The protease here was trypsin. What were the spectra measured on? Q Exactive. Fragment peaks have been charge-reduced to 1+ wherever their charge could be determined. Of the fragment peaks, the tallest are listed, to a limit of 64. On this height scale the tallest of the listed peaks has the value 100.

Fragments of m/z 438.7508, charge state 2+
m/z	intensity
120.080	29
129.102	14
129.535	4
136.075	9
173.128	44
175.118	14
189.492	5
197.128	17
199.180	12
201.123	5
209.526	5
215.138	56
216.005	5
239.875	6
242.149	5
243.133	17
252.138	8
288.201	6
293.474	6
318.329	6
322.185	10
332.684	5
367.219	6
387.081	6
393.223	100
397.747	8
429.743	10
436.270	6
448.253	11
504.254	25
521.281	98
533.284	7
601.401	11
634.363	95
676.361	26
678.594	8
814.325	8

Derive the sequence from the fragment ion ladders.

The precursor m/z of 438.7508 at charge 2+ translates to a neutral mass of 875.487 Da.

We read the y series from the C-terminus, starting from water plus a proton (19.018):
y1 175.118: +156.100 = R
y2 322.185: +147.067 = F
y3 393.223: +71.038 = A
y4 521.281: +128.058 = Q
y5 634.363: +113.082 = L/I
Final y -> MH+: 242.13 = maybe E + L/I, or K + N; order not shown

What the steps support is <gap 242.13>LQAFR; they leave the rest open. Read L as L or I.

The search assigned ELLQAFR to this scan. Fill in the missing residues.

EL weighs 242.127, for the gap of 242.13.
Peptide mass: 875.487 Da (calculated).

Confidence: 99%
Annotation: y1 175.118, y2 322.185, y3 393.223, y4 521.281, y5 634.363, b2 243.133, y4-NH3 504.254, a2 215.138, precursor-H2O++ 429.743, int. LQ 242.149, imm F 120.080